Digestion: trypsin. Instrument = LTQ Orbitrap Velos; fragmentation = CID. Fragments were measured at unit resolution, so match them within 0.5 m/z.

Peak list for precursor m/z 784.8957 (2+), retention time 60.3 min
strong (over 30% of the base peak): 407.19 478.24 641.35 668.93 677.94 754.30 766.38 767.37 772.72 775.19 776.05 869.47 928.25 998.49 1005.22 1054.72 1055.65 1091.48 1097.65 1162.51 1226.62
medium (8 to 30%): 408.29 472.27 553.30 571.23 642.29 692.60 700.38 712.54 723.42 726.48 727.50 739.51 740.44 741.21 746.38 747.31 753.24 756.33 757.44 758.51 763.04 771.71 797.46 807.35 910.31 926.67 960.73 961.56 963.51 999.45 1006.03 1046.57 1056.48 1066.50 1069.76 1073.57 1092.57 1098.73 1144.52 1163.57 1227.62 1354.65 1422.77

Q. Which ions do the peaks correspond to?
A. 407.19 -> y3 | 478.24 -> y4 | 641.35 -> y5 | 754.30 -> y6 | 869.47 -> y7 | 998.49 -> y8 | 1097.65 -> y9 | 1226.62 -> y10 | 1354.65 -> y11 | 677.94 -> y11++ | 472.27 -> b4 | 571.23 -> b5 | 700.38 -> b6 | 1091.48 -> b9 | 1162.51 -> b10 | 1422.77 -> b12 | 553.30 -> b5-H2O | 1073.57 -> b9-H2O | 1144.52 -> b10-H2O | 776.05 -> p-H2O++ | 408.29 -> y3 isotope | 642.29 -> y5 isotope | 999.45 -> y8 isotope | 1092.57 -> b9 isotope | 1098.73 -> y9 isotope | 1163.57 -> b10 isotope | 1227.62 -> y10 isotope

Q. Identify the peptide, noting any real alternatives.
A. TLQEVEDIYAPYK
Chance of being right: 0.99

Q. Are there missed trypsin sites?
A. There are none.

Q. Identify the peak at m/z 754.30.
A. The peak at m/z 754.30 is assigned to y6, which represents the last 6 residues (IYAPYK), charge 1+.

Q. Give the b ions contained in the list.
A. b4, b5, b6, b9, b10 and b12.

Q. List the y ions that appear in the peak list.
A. y3, y4, y5, y6, y7, y8, y9, y10 and y11.